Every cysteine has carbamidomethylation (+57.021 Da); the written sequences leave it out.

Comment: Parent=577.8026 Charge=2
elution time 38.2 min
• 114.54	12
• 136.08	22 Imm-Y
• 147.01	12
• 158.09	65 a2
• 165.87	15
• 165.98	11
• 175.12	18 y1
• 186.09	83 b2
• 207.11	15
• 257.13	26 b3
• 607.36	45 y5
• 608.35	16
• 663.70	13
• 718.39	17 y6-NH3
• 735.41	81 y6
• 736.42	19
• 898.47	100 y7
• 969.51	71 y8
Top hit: NAAYQYAVVR
Confidence: 0.99
Alternative assignments: none found
Molecular formula: C52H79N15O15
Monoisotopic mass: 1153.5880 Da
Share of listed intensity explained: 82%
Bonds covered: 5 of 9
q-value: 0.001
Protein match: Glucose-6-phosphate isomerase (pgi, A0AAP7N815)
Location: 248-257
Protein's organism: Bacillus amyloliquefaciens
Precursor neutral mass: 1153.591 Da
Order taken from the database: N1-A2, Y6-V9

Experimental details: Derived from Bacillus amyloliquefaciens. Recorded for this sample: strain: Ba168 (CGMCC 6462); material: culture supernatant proteins; medium: inorganic nitrogen medium (glucose, ammonium sulfate); time: 72 h; extract: ammonium sulfate precipitate, tryptic digest. The protease used was trypsin. Acquisition was done on Q Exactive.